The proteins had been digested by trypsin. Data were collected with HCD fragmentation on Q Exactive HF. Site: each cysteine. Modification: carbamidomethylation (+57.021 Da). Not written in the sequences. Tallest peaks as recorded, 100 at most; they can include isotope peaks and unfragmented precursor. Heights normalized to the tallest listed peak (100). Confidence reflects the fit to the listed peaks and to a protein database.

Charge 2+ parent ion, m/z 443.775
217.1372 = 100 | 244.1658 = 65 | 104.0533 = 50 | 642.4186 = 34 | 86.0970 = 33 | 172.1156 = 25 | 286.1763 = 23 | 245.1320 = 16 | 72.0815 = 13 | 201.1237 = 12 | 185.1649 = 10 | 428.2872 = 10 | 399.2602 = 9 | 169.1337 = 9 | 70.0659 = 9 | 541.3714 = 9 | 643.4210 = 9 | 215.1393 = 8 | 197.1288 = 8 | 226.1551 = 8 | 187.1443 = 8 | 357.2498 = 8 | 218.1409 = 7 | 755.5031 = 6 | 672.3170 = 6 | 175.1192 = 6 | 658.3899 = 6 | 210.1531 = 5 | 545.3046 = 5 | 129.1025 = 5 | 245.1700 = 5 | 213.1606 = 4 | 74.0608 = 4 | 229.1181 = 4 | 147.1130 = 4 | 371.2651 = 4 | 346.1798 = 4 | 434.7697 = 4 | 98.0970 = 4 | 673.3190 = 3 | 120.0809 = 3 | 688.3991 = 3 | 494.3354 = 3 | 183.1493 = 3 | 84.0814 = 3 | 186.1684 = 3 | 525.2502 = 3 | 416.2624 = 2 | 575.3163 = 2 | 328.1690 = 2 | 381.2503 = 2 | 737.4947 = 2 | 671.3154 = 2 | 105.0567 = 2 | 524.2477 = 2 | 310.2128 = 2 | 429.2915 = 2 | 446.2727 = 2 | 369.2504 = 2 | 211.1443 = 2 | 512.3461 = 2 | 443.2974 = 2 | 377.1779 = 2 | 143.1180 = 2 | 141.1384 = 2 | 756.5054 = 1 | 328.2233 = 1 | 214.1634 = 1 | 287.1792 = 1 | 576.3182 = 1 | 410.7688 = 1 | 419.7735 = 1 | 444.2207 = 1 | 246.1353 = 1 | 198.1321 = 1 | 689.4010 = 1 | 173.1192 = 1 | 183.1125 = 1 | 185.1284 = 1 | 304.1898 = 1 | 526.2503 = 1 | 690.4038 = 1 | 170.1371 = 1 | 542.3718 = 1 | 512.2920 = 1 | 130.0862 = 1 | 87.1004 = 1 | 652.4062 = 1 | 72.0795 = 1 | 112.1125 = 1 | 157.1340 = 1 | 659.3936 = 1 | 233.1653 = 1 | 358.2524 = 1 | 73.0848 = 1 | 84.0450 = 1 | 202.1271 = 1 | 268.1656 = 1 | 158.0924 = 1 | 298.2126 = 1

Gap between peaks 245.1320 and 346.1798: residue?
The observed gap, 101.0478, agrees with the residue mass of threonine (T), 101.0477.

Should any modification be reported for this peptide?
No, none to report.

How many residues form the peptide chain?
The peptide has 8 residues.

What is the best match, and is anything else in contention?
- MLTIALPK, 99%

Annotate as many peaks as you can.
217.1372	a(2)
244.1658	y(2)
104.0533	imm(M)
642.4186	y(6)
86.0970	imm(L/I)
286.1763	internal-TIA
245.1320	b(2)
428.2872	y(4)
399.2602	internal-LTIA
70.0659	imm(P)
541.3714	y(5)
643.4210	y(6) 13C
215.1393	internal-LT
197.1288	internal-LT-H2O
226.1551	y(2)-H2O
187.1443	internal-LT-CO
357.2498	y(3)
218.1409	a(2) 13C
755.5031	y(7)
129.1025	y(1)-H2O
245.1700	y(2) 13C
74.0608	imm(T)
147.1130	y(1)
346.1798	b(3)
434.7697	parent-H2O++
183.1493	internal-LP-CO
84.0814	imm(K-NH3)
328.1690	b(3)-H2O
737.4947	y(7)-H2O
105.0567	imm(M) 13C
310.2128	internal-LTI-H2O
429.2915	y(4) 13C
369.2504	y(7)-H2O++
211.1443	internal-LP
756.5054	y(7) 13C
328.2233	internal-LTI
287.1792	internal-TIA 13C
246.1353	b(2) 13C
198.1321	internal-LT-H2O 13C
185.1284	internal-IA
542.3718	y(5) 13C
512.2920	b(5)-H2O
130.0862	y(1)-NH3
87.1004	imm(L/I) 13C
157.1340	internal-IA-CO
358.2524	y(3) 13C
268.1656	internal-TIA-H2O
298.2126	internal-IAL